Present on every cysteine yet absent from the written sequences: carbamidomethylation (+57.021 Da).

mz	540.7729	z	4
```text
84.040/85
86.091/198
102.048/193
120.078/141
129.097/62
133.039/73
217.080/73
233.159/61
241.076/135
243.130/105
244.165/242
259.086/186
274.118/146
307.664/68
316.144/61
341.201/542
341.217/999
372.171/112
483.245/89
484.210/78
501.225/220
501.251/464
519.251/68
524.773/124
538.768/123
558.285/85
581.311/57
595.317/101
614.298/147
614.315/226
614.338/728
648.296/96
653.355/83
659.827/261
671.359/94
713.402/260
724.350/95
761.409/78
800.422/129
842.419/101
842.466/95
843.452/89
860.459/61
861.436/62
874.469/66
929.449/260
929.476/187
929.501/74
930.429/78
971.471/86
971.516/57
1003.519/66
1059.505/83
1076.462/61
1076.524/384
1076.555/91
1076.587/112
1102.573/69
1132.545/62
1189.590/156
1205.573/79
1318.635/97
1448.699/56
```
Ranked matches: {"TDVNKIEEFLEEVLCPPK": "confident"}
Chemical formula: C96H154N22O32S; Calculated monoisotopic mass: 2159.0820 Da; Share of listed intensity explained: 51%; Bond coverage: 14 of 17; Protein match: Chloride intracellular channel protein 4 (CLIC4, Q9Y696); Residues: 86-103; Taxon: Homo sapiens; Observed mass: 2159.062 Da
Ion assignments:
- y2, 244.165
- y3, 341.217
- y4, 501.251
- y5, 614.338
- y6, 713.402
- y8, 971.471
- b2, 217.080
- b3, 316.144
- b5, 558.285
- b6, 671.359
- b7, 800.422
- b8, 929.449
- b9, 1076.524
- b9^2, 538.768
- b10, 1189.590
- b10^2, 595.317
- b11, 1318.635
- b11^2, 659.827
- b12^2, 724.350
- b6-18, 653.355
- b9-17, 1059.505

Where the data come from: The analysed material came from Homo sapiens. Tryptic digest of 4 µg cell lysate injected directly on a 2 m, 100 µm i.d. monolithic silica C18 capillary column; 8 h gradient at 500 nL/min; TripleTOF 5600; UniProt search, 1% FDR. Proteins were digested with trypsin. Analysis was carried out on TripleTOF 5600.